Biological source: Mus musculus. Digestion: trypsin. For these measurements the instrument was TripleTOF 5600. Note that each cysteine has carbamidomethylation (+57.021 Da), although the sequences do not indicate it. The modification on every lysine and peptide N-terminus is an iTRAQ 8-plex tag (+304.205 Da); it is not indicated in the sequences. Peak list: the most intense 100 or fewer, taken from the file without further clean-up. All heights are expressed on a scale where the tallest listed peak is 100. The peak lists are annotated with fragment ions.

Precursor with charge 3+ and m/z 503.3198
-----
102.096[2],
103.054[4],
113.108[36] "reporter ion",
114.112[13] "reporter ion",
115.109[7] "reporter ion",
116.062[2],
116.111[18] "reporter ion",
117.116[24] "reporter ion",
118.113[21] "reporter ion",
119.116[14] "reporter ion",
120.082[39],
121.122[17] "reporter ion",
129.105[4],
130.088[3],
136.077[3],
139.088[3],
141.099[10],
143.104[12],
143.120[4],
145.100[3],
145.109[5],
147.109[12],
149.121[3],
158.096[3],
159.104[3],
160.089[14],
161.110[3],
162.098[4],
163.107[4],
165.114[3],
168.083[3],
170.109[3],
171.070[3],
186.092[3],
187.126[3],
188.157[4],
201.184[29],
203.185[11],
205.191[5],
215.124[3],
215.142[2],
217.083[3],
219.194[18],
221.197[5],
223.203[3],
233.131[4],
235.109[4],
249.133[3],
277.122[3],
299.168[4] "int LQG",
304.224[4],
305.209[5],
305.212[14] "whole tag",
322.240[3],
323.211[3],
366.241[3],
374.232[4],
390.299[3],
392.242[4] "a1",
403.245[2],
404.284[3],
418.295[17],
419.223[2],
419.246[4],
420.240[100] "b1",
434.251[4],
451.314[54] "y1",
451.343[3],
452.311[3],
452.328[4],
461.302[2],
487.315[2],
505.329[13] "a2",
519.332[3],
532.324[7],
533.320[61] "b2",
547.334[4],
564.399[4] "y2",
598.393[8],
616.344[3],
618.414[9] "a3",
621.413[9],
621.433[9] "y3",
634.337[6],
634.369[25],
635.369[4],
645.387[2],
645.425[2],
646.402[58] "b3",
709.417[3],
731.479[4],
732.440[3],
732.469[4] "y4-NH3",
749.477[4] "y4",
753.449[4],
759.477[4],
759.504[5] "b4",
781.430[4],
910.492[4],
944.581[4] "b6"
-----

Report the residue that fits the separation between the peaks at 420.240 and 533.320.
The gap amounts to 113.080; the matching residue is leucine or isoleucine (L/I) at residue mass 113.084.

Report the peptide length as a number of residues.
Number of residues: 8.

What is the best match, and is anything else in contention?
  DILLQGLK 0.90

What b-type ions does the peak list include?
b1, b2, b3, b4 and b6.